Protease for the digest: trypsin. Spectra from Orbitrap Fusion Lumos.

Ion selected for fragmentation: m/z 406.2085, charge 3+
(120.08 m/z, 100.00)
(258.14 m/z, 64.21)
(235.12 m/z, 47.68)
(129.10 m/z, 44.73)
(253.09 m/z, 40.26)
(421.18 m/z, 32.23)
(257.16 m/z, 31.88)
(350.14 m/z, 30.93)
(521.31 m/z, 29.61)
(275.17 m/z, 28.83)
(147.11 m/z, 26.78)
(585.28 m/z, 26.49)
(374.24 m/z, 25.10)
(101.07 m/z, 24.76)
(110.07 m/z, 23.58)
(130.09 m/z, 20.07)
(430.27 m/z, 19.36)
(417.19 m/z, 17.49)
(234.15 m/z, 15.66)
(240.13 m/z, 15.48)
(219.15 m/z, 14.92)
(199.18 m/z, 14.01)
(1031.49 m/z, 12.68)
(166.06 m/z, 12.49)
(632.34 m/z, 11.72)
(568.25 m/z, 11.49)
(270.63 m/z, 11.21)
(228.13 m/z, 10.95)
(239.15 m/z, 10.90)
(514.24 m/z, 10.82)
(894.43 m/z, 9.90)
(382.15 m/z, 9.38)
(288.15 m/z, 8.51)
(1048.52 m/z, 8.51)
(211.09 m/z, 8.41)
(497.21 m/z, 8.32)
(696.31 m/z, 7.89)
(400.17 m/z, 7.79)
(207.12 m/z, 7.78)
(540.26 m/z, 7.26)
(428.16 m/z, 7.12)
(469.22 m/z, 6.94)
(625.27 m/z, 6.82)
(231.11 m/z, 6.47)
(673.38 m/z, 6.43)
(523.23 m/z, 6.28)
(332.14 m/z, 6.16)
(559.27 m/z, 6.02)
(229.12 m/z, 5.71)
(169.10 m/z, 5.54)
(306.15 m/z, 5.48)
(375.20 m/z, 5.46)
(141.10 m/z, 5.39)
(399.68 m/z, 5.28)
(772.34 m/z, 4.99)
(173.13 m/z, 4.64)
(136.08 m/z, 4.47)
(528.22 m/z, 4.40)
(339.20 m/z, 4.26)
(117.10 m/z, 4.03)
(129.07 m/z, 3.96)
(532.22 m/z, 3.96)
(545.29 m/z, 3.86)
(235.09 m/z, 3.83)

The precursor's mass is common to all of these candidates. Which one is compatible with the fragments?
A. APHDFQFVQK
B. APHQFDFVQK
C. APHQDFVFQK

Select A (APHDFQFVQK). Matched b and y ions per candidate: 11 for A, 8 for B and 7 for C.

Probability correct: 99%
Peak assignments: 147.11 -> y1; 275.17 -> y2; 374.24 -> y3; 521.31 -> y4; 1048.52 -> y8; 169.10 -> b2; 306.15 -> b3; 421.18 -> b4; 211.09 -> b4++; 568.25 -> b5; 696.31 -> b6; 129.10 -> y1-H2O; 130.09 -> y1-NH3; 257.16 -> y2-H2O; 258.14 -> y2-NH3; 632.34 -> y5-NH3; 894.43 -> y7-NH3; 1031.49 -> y8-NH3; 288.15 -> b3-H2O; 141.10 -> a2; 540.26 -> a5; 207.12 -> int PH-CO; 228.13 -> int VQ; 235.12 -> int PH; 253.09 -> int HD; 350.14 -> int PHD; 375.20 -> int QFV; 497.21 -> int PHDF; 528.22 -> int HDFQ; 625.27 -> int PHDFQ; 772.34 -> int PHDFQF; 101.07 -> immonium Q; 110.07 -> immonium H; 120.08 -> immonium F